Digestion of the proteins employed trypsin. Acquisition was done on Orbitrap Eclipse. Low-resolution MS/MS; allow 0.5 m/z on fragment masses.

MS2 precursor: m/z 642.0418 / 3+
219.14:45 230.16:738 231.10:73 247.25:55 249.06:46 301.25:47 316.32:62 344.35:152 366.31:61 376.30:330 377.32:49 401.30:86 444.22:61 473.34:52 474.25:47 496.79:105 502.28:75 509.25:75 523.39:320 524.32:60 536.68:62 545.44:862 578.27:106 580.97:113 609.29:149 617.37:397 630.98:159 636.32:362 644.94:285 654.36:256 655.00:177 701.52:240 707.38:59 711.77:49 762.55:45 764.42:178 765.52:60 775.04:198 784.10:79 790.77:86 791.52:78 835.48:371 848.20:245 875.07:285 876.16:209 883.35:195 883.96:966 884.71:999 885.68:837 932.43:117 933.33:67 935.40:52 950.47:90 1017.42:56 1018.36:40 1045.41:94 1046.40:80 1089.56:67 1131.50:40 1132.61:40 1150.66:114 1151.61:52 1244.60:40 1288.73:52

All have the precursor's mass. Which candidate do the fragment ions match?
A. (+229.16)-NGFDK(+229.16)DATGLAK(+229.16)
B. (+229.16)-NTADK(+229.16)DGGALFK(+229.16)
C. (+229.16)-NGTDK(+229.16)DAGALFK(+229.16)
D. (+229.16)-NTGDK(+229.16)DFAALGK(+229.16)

Candidate C: (+229.16)-NGTDK(+229.16)DAGALFK(+229.16). The b and y ions that match come to 9 for A, 14 for B, 23 for C and 12 for D.

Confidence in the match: 99%
Identified fragments: a1 = 316.32, b1 = 344.35, y1 = 376.30, y1 isotope = 377.32, b2 = 401.30, b3 = 502.28, y2 = 523.39, y2 isotope = 524.32, b6++ = 545.44, b7++ = 580.97, b8++ = 609.29, b4 = 617.37, b9++ = 644.94, y8++ = 654.36, b10++ = 701.52, y4 = 707.38, y10++ = 762.55, y5 = 764.42, y5 isotope = 765.52, b11++ = 775.04, y11++ = 790.77, y6 = 835.48, y7 = 950.47, b6 = 1089.56, b9 = 1288.73